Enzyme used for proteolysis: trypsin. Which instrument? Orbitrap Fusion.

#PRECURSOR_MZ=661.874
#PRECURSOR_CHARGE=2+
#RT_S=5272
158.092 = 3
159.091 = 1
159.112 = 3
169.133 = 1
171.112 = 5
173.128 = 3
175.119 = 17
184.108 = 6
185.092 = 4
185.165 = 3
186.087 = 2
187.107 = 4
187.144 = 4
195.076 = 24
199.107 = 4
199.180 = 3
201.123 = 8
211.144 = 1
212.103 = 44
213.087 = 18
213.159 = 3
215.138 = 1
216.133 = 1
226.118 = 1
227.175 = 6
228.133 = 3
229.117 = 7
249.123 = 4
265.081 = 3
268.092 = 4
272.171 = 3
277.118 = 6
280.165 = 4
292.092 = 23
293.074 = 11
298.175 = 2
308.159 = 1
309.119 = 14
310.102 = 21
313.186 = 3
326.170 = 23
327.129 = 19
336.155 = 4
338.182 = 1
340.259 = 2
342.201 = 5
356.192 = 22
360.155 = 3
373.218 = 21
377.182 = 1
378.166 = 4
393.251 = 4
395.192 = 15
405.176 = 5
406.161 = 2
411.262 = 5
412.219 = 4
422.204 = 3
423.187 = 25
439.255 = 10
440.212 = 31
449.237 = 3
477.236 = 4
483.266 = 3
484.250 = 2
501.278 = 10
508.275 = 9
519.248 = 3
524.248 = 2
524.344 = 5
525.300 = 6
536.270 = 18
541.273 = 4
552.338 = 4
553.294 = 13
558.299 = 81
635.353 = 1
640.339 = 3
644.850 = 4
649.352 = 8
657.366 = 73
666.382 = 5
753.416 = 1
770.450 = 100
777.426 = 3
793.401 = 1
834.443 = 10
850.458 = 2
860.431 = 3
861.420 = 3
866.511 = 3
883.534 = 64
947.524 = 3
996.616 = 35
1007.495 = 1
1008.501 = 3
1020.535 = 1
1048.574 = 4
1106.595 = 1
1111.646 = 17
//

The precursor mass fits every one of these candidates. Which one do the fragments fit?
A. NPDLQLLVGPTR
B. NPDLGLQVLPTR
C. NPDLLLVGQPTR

Pick C, NPDLLLVGQPTR.

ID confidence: very strong, 99%
Peak annotations:
* 158.092 = y1-17
* 171.112 = int PT-28
* 175.119 = y1
* 184.108 = a2
* 185.092 = int PD-28
* 185.165 = int LV-28
* 186.087 = int GQ
* 195.076 = b2-17
* 199.107 = int PT
* 199.180 = int LL-28
* 201.123 = int DL-28
* 212.103 = b2
* 213.087 = int PD
* 213.159 = int LV
* 226.118 = int QP
* 227.175 = int LL
* 229.117 = int DL
* 309.119 = b3-18
* 310.102 = b3-17
* 326.170 = int PDL
* 327.129 = b3
* 340.259 = int LLL
* 342.201 = int DLL
* 356.192 = y3-17
* 373.218 = y3
* 412.219 = a4
* 422.204 = b4-18
* 423.187 = b4-17
* 439.255 = int PDLL
* 440.212 = b4
* 483.266 = y4-18
* 484.250 = y4-17
* 501.278 = y4
* 525.300 = a5
* 536.270 = b5-17
* 541.273 = y5-17
* 552.338 = int PDLLL
* 553.294 = b5
* 558.299 = y5
* 640.339 = y6-17
* 649.352 = b6-17
* 657.366 = y6
* 666.382 = b6
* 770.450 = y7
* 866.511 = y8-17
* 883.534 = y8
* 996.616 = y9
* 1111.646 = y10